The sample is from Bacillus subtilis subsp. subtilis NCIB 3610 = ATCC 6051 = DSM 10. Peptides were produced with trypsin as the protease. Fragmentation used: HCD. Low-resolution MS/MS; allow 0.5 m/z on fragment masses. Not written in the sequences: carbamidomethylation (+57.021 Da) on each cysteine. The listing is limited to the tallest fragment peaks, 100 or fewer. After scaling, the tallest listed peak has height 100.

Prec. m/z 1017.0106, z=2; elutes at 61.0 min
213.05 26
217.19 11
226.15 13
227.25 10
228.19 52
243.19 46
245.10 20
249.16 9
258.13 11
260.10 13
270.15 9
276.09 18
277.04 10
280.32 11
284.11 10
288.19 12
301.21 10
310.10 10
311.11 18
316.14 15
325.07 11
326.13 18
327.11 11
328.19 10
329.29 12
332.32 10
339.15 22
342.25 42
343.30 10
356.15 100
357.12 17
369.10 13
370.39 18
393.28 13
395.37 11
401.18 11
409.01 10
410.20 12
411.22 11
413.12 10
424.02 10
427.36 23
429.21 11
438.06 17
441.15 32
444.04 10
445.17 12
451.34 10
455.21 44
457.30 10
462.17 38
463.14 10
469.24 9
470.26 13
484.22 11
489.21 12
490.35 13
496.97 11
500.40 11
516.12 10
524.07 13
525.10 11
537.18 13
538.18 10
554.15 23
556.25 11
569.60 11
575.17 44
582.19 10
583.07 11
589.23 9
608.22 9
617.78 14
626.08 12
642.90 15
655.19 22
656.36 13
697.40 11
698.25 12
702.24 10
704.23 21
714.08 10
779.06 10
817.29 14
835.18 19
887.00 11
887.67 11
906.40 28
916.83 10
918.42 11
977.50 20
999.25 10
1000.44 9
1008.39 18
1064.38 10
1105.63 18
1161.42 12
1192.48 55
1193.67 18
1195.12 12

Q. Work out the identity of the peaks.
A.
228.19 → b2
276.09 → y2
339.15 → b3-NH3
356.15 → b3
357.12 → b3 M+1
438.06 → b4-NH3
455.21 → b4
462.17 → y3
463.14 → y3 M+1
537.18 → b5-NH3
554.15 → b5
575.17 → y4
655.19 → b6
704.23 → y5
835.18 → y6
906.40 → y7
977.50 → y8
1105.63 → y9
1192.48 → y10
1193.67 → y10 M+1

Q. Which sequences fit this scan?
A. INQVVTWSQAAMEIWEK
Confidence: 99%

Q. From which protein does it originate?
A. UPF0478 protein YtxG (ytxG, P40779), residues 115 to 131.

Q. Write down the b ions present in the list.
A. b2, b3, b4, b5 and b6.